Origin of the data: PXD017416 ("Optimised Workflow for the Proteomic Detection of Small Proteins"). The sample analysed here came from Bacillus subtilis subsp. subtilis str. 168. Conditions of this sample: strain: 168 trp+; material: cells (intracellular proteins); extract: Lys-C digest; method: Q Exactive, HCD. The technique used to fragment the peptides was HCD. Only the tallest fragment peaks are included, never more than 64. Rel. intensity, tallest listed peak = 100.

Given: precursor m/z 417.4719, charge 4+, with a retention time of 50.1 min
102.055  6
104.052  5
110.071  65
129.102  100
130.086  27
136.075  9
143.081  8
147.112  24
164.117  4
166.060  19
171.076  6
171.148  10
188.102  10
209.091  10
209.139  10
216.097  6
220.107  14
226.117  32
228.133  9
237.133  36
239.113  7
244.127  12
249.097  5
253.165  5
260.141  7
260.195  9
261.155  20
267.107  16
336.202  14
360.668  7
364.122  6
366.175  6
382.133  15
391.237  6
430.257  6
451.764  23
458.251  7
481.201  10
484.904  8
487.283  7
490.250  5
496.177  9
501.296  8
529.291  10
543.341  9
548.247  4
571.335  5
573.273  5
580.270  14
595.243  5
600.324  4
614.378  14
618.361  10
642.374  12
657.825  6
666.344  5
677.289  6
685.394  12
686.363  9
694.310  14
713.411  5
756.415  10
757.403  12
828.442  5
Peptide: VVHEDNAAIRGMINK
Reliability: 0.99
Modifications: none
Chemical formula: C70H119N23O22S
Theoretical neutral mass: 1665.8621 Da
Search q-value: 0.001
Source protein: Large ribosomal subunit protein uL30 (rpmD, P19947)
Organism: Bacillus subtilis
Measured neutral mass: 1665.858 Da
Termini: one end was not made by the enzyme
Interpreted peaks:
m/z 147.112: y1
m/z 261.155: y2
m/z 451.764: y8^2
m/z 487.283: y9^2
m/z 666.344: y12^2
m/z 490.250: y13^3
m/z 336.202: b3
m/z 580.270: b5
m/z 694.310: b6
m/z 129.102: y1-H2O
m/z 130.086: y1-NH3
m/z 244.127: y2-NH3
m/z 657.825: y12-NH3^2
m/z 677.289: b6-NH3
m/z 171.148: a2
m/z 364.122: int HED-H2O
m/z 366.175: int VHE
m/z 382.133: int HED
m/z 458.251: int IRGM
m/z 481.201: int VHED
m/z 496.177: int HEDN
m/z 102.055: imm. E
m/z 104.052: imm. M
m/z 110.071: imm. H